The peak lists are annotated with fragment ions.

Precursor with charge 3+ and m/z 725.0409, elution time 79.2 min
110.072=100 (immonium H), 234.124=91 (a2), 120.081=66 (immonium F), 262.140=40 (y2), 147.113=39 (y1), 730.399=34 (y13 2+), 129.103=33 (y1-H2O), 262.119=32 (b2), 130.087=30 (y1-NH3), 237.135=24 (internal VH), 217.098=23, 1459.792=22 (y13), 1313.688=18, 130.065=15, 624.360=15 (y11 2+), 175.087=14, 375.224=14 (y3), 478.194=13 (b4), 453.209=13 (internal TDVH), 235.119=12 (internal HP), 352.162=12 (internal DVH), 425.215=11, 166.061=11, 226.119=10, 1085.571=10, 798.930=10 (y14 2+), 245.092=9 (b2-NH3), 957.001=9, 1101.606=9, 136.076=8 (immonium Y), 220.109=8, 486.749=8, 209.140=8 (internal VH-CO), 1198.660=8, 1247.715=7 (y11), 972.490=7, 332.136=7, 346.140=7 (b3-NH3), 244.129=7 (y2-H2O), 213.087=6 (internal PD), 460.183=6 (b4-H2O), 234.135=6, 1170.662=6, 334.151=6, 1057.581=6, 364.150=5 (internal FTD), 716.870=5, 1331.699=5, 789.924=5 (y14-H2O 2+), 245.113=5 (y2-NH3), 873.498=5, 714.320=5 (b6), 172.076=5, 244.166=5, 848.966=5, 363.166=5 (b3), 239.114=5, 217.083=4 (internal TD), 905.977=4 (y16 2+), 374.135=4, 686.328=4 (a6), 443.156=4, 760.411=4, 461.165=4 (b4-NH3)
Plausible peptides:
- NFTDVHPDYGARIQALLDK (confident, 99%)
Modifications: none
Theoretical neutral mass: 2172.0964 Da
Explained intensity: 75%
Bond coverage: 9 of 18
Species: Mus musculus
Measured neutral mass: 2172.101 Da

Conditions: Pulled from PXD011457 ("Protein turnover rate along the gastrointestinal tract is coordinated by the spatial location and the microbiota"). Derived from Mus musculus. Protease used: trypsin. Fragmentation mode: HCD.